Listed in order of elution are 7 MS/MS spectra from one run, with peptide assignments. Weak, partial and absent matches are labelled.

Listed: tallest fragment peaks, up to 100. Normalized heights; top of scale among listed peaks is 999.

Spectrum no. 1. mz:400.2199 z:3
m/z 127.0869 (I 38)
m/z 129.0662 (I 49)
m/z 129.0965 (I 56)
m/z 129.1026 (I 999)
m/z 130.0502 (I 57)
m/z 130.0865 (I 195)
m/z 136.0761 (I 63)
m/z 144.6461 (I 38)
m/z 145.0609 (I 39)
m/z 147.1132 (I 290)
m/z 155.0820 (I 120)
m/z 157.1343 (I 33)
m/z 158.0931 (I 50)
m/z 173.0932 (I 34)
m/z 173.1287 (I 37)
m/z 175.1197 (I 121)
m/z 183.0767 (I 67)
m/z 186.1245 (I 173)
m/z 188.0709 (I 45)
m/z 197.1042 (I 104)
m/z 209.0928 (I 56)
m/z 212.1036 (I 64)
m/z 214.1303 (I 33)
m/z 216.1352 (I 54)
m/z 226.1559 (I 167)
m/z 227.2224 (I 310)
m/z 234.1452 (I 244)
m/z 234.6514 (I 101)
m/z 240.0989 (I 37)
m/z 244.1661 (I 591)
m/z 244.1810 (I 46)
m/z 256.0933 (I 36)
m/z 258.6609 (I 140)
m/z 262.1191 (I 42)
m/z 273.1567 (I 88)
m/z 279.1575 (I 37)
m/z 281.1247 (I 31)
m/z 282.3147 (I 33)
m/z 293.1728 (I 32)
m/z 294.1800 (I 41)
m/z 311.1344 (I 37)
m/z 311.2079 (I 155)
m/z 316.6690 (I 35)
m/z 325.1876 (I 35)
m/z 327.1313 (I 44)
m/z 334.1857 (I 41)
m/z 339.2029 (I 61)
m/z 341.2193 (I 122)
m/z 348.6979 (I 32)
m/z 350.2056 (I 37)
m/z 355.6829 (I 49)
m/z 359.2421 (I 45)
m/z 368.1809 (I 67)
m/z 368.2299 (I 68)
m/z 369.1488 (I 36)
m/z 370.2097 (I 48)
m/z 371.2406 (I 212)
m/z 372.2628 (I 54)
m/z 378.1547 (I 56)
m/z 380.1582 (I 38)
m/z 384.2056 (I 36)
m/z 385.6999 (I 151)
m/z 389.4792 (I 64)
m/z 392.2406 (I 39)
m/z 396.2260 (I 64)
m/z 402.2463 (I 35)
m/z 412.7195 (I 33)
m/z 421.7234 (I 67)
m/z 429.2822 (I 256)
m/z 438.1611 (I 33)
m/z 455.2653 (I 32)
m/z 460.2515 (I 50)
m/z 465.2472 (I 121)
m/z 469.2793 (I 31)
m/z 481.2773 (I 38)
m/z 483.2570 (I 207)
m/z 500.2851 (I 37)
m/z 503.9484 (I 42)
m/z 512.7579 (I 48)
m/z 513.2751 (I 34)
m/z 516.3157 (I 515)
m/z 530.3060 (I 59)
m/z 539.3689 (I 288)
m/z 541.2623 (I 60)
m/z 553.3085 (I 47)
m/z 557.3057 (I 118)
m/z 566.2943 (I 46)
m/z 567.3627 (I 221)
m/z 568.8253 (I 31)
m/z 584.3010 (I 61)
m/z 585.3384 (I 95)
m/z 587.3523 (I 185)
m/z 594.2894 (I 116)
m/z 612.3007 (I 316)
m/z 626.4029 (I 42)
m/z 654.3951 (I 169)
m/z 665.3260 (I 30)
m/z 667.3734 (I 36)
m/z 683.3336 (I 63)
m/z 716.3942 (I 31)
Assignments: 147.11 y1+, 244.17 y2+, 372.26 y3+, 429.28 y4+, 516.32 y5+, 258.66 y5++, 587.35 y6+, 294.18 y6++, 716.39 y7+, 421.72 y9++, 483.26 b6+, 612.30 b7+, 683.33 b8+, 129.10 y1-H2O+, 130.09 y1-NH3+, 226.16 y2-H2O+, 384.21 y8-H2O++, 412.72 y9-H2O++, 339.20 b4-H2O+, 396.23 b5-H2O+, 465.25 b6-H2O+, 594.29 b7-H2O+, 665.33 b8-H2O+, 157.13 a2+, 455.27 a6+, 584.30 a7+, 256.09 int GS[-18.0106]E, 273.16 int SGK, 327.13 int AGS[-18.0106]E, 370.21 int SGKP
Best candidate: ALTAGS[-18.0106]EASGKPK (70%); else ALT[-18.0106]AGSEASGKPK (10%); else ALTAGSE[-18.0106]ASGKPK (5%)
Precursor neutral mass: 1197.638 Da

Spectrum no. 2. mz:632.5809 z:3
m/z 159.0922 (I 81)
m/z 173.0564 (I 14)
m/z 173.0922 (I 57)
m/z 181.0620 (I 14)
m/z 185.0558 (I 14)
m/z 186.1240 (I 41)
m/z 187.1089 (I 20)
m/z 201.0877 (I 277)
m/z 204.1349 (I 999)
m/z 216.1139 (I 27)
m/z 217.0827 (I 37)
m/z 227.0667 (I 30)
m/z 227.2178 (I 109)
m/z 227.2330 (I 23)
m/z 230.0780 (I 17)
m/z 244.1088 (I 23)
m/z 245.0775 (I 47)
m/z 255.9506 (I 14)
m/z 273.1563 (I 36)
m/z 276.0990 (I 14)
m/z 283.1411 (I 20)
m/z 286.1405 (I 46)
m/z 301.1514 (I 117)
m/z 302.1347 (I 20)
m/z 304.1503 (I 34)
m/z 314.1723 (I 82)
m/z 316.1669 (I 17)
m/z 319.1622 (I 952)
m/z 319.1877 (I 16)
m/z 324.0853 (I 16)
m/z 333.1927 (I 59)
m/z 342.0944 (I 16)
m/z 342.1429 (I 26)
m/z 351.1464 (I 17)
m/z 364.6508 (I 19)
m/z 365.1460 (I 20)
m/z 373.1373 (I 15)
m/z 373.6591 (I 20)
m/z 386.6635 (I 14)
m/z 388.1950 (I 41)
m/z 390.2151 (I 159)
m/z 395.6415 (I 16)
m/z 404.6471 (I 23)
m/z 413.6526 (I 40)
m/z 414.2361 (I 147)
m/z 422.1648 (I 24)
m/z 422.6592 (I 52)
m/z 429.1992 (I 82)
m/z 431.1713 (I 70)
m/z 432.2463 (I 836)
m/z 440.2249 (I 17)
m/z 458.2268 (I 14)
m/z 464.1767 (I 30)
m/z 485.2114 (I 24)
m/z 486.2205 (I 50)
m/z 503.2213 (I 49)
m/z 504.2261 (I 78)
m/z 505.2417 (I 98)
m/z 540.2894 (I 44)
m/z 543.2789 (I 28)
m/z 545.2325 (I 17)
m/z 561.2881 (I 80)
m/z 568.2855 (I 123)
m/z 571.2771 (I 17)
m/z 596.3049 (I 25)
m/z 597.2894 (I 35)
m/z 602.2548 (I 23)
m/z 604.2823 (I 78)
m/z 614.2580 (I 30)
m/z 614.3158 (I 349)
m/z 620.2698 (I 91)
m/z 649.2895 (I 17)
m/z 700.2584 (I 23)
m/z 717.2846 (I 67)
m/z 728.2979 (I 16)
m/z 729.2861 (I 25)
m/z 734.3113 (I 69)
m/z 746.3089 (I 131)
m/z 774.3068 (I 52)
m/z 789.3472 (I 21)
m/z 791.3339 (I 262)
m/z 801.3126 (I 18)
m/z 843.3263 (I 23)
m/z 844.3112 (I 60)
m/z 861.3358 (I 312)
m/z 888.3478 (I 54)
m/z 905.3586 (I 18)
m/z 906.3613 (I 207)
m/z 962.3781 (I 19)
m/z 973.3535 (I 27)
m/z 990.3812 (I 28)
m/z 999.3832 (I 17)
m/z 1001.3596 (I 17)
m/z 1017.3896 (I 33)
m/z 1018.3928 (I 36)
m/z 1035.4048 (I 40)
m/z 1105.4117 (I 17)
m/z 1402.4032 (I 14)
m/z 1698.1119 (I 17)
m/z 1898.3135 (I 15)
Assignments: 333.19 y2+, 390.22 y3+, 505.24 y4+, 620.27 y5+, 734.31 y6+, 791.33 y7+, 906.36 y8+, 1035.40 y9+, 388.20 b4+, 503.22 b5+, 746.31 b7+, 373.66 b7++, 861.34 b8+, 431.17 b8++, 990.38 b9+, 1105.41 b10+, 316.17 y2-NH3+, 602.25 y5-H2O+, 717.28 y6-NH3+, 774.31 y7-NH3+, 888.35 y8-H2O+, 1017.39 y9-H2O+, 485.21 b5-H2O+, 614.26 b6-H2O+, 728.30 b7-H2O+, 729.29 b7-NH3+, 364.65 b7-H2O++, 365.15 b7-NH3++, 843.33 b8-H2O+, 844.31 b8-NH3+, 422.16 b8-H2O++, 422.66 b8-NH3++, 973.35 b9-NH3+, 962.38 a9+, 159.09 imm(W), 1018.39 y9-H2O+ iso1
Best candidate: SGSRDENDEN[+0.9840]GNDDGWK (99%)
PTMs: deamidation on N10
Monoisotopic mass: 1894.7202 Da
Mass error: +0.4 ppm
Cleavages seen: 11 of 16
Precursor neutral mass: 1894.721 Da

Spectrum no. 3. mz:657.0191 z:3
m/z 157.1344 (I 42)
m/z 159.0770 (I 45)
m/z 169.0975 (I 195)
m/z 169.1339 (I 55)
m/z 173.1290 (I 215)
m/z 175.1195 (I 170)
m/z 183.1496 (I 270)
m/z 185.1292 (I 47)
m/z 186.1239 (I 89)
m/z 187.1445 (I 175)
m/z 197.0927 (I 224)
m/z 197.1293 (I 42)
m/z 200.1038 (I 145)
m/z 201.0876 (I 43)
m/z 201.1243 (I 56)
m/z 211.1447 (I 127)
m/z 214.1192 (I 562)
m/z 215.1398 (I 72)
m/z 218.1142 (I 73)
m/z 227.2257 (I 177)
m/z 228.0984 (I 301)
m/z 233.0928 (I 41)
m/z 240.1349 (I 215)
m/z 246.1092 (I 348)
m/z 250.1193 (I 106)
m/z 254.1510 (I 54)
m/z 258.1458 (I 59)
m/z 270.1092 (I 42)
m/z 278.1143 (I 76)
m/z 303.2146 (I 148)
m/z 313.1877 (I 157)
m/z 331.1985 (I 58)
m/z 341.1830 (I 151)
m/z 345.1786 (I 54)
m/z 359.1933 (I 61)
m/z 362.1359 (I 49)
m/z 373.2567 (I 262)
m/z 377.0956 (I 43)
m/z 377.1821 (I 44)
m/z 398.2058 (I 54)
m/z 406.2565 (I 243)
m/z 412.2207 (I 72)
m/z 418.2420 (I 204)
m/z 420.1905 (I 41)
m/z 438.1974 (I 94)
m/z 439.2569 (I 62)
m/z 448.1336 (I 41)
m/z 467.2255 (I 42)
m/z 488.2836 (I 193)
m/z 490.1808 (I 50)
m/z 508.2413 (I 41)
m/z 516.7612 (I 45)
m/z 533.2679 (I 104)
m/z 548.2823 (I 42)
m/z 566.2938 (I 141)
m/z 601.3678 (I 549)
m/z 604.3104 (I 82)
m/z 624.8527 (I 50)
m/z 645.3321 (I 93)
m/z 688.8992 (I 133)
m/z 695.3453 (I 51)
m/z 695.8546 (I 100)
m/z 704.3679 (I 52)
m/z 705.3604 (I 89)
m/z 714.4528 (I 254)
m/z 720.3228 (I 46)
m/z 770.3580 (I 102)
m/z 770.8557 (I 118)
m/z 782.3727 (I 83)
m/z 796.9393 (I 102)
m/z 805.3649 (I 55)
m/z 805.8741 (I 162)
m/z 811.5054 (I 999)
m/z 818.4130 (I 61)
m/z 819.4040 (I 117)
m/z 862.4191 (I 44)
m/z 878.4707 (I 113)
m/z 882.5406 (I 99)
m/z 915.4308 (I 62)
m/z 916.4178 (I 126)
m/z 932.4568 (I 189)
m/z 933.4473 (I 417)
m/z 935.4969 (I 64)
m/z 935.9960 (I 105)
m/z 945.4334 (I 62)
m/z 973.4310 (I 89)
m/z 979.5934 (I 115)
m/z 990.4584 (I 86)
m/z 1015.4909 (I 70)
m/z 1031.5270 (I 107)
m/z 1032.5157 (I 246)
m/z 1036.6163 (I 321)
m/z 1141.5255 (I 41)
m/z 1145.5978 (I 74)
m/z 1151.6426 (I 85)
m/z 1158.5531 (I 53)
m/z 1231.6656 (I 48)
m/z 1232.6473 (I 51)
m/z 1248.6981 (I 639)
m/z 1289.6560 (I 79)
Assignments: 175.12 y1+, 373.26 y3+, 488.28 y4+, 601.37 y5+, 714.45 y6+, 811.51 y7+, 406.26 y7++, 882.54 y8+, 979.59 y9+, 1036.62 y10+, 1151.64 y11+, 1248.70 y12+, 624.85 y12++, 688.90 y13++, 796.94 y15++, 878.47 y16++, 935.50 y17++, 214.12 b2+, 377.18 b3+, 818.41 b7+, 467.23 b8++, 990.46 b9+, 1158.55 b11+, 1231.67 y12-NH3+, 197.09 b2-NH3+, 915.43 b8-H2O+, 973.43 b9-NH3+, 1141.53 b11-NH3+, 186.12 a2+, 169.10 int PA, 183.15 int PI-CO, 211.14 int PI, 250.12 int NY-CO, 258.15 int Q[+0.9840]K, 270.11 int PDG, 278.11 int NY, 341.18 int KPD, 345.18 int SQ[+0.9840]K, 398.21 int KPDG, 438.20 int PDGPA, 439.26 int PIID, 508.24 int YSQ[+0.9840]K, 936.00 y17++ iso1
Best candidate: VNYSQ[+0.9840]KPDGPAPIIDVVR (95%)
PTMs: deamidation on Q5
Monoisotopic mass: 1968.0316 Da
Mass error: +1.9 ppm
Cleavages seen: 15 of 17
Precursor neutral mass: 1968.035 Da

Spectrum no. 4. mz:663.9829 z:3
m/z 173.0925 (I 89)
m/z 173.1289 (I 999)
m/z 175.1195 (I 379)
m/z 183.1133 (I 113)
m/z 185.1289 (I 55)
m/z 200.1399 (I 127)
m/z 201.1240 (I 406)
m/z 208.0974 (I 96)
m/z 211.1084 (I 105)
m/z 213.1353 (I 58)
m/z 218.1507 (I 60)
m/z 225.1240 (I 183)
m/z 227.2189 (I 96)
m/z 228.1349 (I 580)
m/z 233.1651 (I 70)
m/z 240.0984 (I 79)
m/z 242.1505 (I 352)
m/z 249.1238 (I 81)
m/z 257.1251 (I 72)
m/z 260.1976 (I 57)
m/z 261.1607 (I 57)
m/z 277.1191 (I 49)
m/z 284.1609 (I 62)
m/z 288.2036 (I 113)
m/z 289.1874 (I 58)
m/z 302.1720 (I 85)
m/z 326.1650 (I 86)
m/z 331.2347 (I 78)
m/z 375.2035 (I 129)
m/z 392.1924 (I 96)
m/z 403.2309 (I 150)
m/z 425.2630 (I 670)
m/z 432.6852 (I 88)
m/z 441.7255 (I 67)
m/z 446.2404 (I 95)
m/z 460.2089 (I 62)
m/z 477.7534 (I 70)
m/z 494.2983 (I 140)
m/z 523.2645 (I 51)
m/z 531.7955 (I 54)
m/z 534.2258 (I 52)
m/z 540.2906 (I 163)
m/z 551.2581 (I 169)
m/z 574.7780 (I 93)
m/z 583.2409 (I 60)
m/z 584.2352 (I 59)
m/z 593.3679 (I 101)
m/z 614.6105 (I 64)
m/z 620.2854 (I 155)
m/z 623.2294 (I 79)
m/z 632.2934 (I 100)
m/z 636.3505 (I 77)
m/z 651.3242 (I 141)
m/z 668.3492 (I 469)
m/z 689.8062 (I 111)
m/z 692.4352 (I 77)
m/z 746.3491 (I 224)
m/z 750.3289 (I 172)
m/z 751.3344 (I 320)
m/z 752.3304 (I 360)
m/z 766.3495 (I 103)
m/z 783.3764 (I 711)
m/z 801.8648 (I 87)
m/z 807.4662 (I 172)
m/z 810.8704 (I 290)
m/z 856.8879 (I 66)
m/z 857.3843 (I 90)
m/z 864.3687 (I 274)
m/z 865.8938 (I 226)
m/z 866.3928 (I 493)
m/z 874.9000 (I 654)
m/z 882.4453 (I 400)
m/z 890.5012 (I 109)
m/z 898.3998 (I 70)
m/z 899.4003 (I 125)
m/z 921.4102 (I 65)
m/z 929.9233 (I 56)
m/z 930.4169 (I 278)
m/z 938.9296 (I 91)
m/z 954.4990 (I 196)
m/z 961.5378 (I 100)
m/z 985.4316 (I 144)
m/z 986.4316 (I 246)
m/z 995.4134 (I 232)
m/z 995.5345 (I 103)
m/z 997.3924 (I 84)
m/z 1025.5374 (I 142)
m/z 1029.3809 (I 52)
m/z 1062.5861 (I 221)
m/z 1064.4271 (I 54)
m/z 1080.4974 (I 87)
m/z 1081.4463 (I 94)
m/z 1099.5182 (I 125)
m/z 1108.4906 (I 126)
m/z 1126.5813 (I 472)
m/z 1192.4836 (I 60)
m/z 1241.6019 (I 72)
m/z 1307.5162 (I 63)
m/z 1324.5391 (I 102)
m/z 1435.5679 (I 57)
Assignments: 175.12 y1+, 288.20 y2+, 425.26 y3+, 213.14 y3++, 540.29 y4+, 668.35 y5+, 783.38 y6+, 392.19 y6++, 882.45 y7+, 441.73 y7++, 995.53 y8+, 1241.60 y10+, 689.81 y11++, 746.35 y12++, 810.87 y13++, 874.90 y14++, 938.93 y15++, 242.15 b2+, 864.37 b7+, 995.41 b8+, 1108.49 b9+, 523.26 y4-NH3+, 651.32 y5-NH3+, 326.17 y5-NH3++, 766.35 y6-NH3+, 801.86 y13-H2O++, 865.89 y14-H2O++, 866.39 y14-NH3++, 929.92 y15-H2O++, 930.42 y15-NH3++, 225.12 b2-NH3+, 1080.50 a9+, 257.13 int QQ
Best candidate: LQQELDDMLVDQDHLR plus a sodium ion in place of a proton (+21.982 Da), site not determined (90%)
Precursor neutral mass: 1988.927 Da

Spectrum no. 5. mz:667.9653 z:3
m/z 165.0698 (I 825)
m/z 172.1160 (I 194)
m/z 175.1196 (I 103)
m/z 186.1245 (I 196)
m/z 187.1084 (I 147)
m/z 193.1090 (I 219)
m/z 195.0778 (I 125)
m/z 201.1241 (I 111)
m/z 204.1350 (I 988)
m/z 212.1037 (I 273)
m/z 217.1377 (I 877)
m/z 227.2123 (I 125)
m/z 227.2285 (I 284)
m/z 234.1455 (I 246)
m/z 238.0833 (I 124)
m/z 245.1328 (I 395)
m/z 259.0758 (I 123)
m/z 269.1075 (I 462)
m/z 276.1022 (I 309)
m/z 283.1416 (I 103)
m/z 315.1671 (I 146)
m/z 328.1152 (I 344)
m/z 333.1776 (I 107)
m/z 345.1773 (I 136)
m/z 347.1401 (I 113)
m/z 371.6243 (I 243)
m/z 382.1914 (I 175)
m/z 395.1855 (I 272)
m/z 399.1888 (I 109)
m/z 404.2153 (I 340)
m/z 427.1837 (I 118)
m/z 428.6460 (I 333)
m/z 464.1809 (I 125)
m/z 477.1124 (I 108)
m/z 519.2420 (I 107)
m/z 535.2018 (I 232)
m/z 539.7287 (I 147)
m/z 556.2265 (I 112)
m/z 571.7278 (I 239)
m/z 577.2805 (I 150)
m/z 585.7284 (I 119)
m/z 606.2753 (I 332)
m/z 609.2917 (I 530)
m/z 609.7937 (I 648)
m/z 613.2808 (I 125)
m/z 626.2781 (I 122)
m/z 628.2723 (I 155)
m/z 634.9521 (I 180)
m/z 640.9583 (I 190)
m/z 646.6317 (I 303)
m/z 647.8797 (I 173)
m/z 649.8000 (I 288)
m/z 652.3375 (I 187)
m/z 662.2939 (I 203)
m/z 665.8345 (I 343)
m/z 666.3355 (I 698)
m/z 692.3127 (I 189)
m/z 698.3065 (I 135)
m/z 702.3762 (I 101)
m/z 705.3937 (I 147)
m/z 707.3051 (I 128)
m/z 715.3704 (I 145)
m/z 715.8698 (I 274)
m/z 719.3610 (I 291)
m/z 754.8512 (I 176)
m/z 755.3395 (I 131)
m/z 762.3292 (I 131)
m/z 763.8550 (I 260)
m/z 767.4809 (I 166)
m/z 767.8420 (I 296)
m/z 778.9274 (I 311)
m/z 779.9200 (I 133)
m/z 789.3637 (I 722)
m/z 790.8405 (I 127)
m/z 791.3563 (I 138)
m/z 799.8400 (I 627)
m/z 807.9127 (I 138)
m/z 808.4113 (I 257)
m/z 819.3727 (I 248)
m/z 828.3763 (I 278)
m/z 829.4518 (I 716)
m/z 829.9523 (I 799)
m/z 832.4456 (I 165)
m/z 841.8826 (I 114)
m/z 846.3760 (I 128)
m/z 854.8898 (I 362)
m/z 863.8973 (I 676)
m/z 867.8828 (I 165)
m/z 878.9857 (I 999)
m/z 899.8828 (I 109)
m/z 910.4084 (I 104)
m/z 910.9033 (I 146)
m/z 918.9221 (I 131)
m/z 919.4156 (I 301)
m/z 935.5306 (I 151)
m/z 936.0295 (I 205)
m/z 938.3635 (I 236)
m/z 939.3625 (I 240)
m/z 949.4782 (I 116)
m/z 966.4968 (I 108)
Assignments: 204.14 y2+, 333.18 y3+, 404.22 y4+, 519.24 y5+, 606.28 y6+, 719.36 y7+, 832.45 y8+, 763.86 y14++, 828.38 y15++, 863.90 y16++, 276.10 b2+, 347.14 b3+, 186.12 y2-H2O+, 187.11 y2-NH3+, 315.17 y3-H2O+, 698.31 y13-H2O++, 754.85 y14-H2O++, 755.34 y14-NH3++, 819.37 y15-H2O++, 854.89 y16-H2O++, 918.92 y17-H2O++, 919.42 y17-NH3++, 212.10 b2-CH4SO+, 259.08 b2-NH3+, 283.14 b3-CH4SO+, 646.63 precursor-CH4SO+++, 662.29 precursor-NH3+++
Best candidate: M[+15.9949]QAELDNVNTLLSDAEGK + a calcium ion in place of two protons (+37.947 Da) (site open) (90%)
Precursor neutral mass: 2000.874 Da

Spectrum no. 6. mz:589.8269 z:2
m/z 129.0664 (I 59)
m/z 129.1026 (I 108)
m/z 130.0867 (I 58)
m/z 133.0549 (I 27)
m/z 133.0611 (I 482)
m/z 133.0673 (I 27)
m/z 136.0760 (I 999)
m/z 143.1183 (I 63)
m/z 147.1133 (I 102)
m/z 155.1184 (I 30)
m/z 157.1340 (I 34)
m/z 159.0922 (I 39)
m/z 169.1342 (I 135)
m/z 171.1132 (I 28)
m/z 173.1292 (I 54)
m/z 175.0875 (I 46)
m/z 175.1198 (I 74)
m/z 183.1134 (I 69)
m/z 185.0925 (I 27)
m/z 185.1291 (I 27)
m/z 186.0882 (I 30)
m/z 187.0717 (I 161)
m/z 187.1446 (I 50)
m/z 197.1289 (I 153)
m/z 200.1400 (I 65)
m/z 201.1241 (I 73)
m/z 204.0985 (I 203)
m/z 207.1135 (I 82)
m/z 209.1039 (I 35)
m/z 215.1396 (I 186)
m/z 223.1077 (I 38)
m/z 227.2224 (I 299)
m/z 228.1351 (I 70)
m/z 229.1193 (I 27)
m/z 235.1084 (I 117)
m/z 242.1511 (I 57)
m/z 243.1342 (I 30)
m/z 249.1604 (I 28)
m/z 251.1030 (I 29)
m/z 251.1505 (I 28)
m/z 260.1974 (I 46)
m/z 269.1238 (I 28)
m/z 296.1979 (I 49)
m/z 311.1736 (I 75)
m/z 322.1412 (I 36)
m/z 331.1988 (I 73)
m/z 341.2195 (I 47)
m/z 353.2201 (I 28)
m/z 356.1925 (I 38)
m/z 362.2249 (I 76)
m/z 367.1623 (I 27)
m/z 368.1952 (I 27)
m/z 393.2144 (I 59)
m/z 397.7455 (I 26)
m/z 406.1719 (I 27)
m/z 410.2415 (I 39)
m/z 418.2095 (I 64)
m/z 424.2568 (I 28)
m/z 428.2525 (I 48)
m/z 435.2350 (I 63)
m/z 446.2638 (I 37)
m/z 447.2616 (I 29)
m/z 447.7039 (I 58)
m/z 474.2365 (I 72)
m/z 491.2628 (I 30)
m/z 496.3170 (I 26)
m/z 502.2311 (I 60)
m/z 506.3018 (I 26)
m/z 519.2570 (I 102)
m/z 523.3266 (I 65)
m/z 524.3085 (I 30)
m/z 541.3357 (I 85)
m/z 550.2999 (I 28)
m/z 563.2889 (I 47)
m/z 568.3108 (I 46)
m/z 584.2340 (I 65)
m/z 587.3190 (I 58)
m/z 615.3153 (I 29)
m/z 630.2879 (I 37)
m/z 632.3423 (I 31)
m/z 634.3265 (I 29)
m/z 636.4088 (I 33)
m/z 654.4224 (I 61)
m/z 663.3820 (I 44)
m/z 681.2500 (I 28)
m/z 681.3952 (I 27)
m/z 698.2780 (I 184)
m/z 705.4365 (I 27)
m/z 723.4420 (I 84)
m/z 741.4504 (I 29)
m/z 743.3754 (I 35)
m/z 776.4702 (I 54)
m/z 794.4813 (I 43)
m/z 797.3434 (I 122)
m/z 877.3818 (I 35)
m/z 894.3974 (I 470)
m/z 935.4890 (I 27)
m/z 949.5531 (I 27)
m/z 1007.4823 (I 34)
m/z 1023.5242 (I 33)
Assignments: 133.06 y1+, 204.10 y2+, 367.16 y3+, 228.14 b2+, 341.22 b3+, 428.25 b4+, 541.34 b5+, 654.42 b6+, 741.45 b7+, 186.09 y2-H2O+, 187.07 y2-NH3+, 410.24 b4-H2O+, 523.33 b5-H2O+, 524.31 b5-NH3+, 636.41 b6-H2O+, 723.44 b7-H2O+, 794.48 b8-H2O+, 200.14 a2+, 322.14 int SAY, 136.08 imm(Y)
Best candidate: QVISLLSAYAN (99%)
PTMs: none
Monoisotopic mass: 1177.6343 Da
Mass error: +4.2 ppm
Cleavages seen: 9 of 10
Precursor neutral mass: 1177.639 Da
Termini: one end was not made by the enzyme

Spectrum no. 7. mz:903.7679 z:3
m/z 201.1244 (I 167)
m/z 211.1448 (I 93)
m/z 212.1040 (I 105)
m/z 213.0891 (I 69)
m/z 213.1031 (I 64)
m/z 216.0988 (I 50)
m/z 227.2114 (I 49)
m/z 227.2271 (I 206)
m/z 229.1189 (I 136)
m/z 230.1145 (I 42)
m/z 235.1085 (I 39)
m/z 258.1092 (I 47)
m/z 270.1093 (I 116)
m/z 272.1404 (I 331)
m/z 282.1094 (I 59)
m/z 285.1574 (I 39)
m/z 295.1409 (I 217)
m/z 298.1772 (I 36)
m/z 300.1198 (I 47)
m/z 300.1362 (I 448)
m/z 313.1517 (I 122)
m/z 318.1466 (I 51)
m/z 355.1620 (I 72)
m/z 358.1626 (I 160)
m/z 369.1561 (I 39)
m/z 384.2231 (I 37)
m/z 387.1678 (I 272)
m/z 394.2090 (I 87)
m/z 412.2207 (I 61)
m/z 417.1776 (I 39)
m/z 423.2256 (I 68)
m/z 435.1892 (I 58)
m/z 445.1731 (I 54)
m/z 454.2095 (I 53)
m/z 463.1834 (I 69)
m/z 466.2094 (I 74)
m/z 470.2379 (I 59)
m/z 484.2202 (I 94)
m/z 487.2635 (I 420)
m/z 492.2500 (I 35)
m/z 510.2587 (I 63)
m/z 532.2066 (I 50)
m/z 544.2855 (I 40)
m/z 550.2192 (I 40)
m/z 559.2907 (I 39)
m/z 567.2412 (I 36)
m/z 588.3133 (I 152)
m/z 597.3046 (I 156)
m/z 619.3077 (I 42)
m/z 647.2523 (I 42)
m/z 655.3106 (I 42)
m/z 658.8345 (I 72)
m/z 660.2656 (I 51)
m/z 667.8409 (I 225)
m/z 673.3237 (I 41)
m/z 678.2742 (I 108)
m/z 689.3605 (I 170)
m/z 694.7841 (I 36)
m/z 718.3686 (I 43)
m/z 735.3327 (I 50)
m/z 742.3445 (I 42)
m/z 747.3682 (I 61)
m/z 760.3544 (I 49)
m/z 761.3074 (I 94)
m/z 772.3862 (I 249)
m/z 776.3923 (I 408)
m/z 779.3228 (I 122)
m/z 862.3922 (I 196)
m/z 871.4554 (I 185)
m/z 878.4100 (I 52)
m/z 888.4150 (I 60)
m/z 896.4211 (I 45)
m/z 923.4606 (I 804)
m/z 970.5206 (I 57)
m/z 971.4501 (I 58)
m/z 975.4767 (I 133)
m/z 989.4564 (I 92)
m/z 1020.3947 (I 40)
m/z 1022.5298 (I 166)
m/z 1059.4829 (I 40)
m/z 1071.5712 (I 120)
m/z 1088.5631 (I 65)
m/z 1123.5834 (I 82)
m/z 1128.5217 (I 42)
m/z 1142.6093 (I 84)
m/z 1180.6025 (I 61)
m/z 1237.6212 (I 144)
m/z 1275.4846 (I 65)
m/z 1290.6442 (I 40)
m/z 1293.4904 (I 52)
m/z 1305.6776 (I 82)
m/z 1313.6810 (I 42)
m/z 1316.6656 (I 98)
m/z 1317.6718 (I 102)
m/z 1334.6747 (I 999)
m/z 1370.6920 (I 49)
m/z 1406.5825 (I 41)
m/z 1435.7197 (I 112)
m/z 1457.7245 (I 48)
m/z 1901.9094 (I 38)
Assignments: 487.26 y5+, 588.31 y6+, 689.36 y7+, 776.39 y8+, 923.46 y9+, 1022.53 y10+, 1123.58 y11+, 1180.60 y12+, 1237.62 y13+, 1334.67 y14+, 667.84 y14++, 1435.72 y15+, 718.37 y15++, 300.14 b2+, 387.17 b3+, 484.22 b4+, 597.30 b5+, 896.42 b8+, 1059.48 b9+, 470.24 y5-NH3+, 1316.67 y14-H2O+, 658.83 y14-H2O++, 369.16 b3-H2O+, 466.21 b4-H2O+, 878.41 b8-H2O+, 272.14 a2+, 201.12 int TV, 211.14 int PL, 212.10 int PGG, 213.09 int PD, 216.10 int SQ, 230.11 int QT, 235.11 int FS, 282.11 int PDS-H2O, 298.18 int SPL, 300.12 int PDS, 313.15 int TPGG, 412.22 int PGGTV, 423.23 int PLPD, 463.18 int PDSY, 510.26 int PLPDS, 550.22 int PDSYS, 559.29 int PGGTVF, 673.32 int PLPDSY, 678.27 int PDSYSQ, 1317.67 y14-H2O+ iso1
Best candidate: [+26.0157]-SWSPLPDSYSQTPGGTVFSTTPGGTR (85%)
PTMs: an acetaldehyde adduct on the N-terminus
Monoisotopic mass: 2708.2718 Da
Mass error: +3.7 ppm
Cleavages seen: 17 of 25
Precursor neutral mass: 2708.282 Da

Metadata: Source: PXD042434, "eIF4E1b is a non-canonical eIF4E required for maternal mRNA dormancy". Derived from Danio rerio. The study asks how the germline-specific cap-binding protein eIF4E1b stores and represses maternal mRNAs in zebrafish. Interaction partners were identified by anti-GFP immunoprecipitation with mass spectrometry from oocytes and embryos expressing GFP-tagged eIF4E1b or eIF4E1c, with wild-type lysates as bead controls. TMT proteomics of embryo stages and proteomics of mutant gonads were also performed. For digestion, trypsin was used. Fragmentation was done with HCD.